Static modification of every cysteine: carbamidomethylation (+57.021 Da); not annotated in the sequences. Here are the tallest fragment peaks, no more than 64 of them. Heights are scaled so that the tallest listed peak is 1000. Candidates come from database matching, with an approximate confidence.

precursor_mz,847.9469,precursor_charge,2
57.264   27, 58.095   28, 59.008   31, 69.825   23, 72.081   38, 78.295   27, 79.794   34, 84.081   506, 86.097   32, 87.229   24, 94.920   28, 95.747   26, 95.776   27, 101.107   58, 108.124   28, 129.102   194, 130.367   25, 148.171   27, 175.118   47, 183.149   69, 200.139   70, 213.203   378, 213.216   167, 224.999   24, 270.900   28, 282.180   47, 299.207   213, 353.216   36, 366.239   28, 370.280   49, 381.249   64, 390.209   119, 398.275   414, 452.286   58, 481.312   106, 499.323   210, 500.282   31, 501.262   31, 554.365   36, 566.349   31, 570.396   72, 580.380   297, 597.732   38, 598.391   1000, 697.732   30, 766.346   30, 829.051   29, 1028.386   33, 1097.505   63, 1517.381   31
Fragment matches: y1+ = 175.12 | y3+ = 390.21 | y6+ = 766.35 | y9+ = 1097.51 | b2+ = 200.14 | b3+ = 299.21 | b4+ = 398.28 | b5+ = 499.32 | b6+ = 598.39 | b3-NH3+ = 282.18 | b4-NH3+ = 381.25 | b5-H2O+ = 481.31 | b6-H2O+ = 580.38 | a1+ = 101.11 | a4+ = 370.28 | a6+ = 570.40 | Imm-V = 72.08 | Imm-K-NH3 = 84.08
Likeliest peptide: KAVVTVPAYFNDSQR
Match confidence: 0.99
Modified residues: none
Elemental formula: C76H119N21O23
Monoisotopic mass: 1693.8788 Da
Mass error: +0.3 ppm
Explained intensity: 67%
Bonds covered: 8 of 14
Order not fixed by the main ion series: K1-A2, P7-Y9, F10-D12, S13-Q14

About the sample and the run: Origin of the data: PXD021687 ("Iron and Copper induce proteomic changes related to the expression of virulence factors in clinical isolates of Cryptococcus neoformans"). Derived from Cryptococcus neoformans VNI. The sample: strain: clinical isolate 2807 (VNI); material: cytoplasmic protein extract of yeast cells; medium: minimal medium. The peptides come from proteins digested with trypsin. The measurements were made on Q Exactive HF.